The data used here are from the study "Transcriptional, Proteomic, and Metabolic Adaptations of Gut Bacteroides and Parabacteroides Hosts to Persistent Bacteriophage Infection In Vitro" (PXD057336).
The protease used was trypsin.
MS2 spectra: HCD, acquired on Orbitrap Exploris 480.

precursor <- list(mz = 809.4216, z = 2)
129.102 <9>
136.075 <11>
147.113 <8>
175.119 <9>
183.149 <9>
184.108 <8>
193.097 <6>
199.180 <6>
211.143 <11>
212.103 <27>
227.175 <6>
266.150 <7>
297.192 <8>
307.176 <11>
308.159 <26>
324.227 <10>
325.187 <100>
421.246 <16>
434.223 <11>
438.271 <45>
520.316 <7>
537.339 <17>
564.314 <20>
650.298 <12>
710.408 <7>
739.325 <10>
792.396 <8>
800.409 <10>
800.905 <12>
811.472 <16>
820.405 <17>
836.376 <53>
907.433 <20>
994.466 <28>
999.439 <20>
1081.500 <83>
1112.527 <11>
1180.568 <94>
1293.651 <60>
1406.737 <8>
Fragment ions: {"y1": 147.113, "y4": 434.223, "y6": 650.298, "y8": 820.405, "y9": 907.433, "y10": 994.466, "y11": 1081.500, "y12": 1180.568, "y13": 1293.651, "y14": 1406.737, "b2": 212.103, "b3": 325.187, "b4": 438.271, "b5": 537.339, "y1-H2O": 129.102, "b3-H2O": 307.176, "b3-NH3": 308.159, "b4-NH3": 421.246, "b5-NH3": 520.316, "a2": 184.108, "a3": 297.192, "precursor-H2O(2+)": 800.409, "precursor-NH3(2+)": 800.905, "int. PI-CO": 183.149, "int. II-CO": 199.180, "int. PI": 211.143, "int. II": 227.175, "int. PII": 324.227}
Suggested sequence: NPIIVSSSGLTDSAEK (prob. 99%)
Mass error: +1.8 ppm
Explained intensity: 80%
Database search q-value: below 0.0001
Order taken from the database: N1-P2, G9-L10, T11-D12, S13-E15
Looks chimeric with: GYSAELYPDGEAGYK (2+), giving y7 739.325, y8 836.376, y9 999.439, y10 1112.527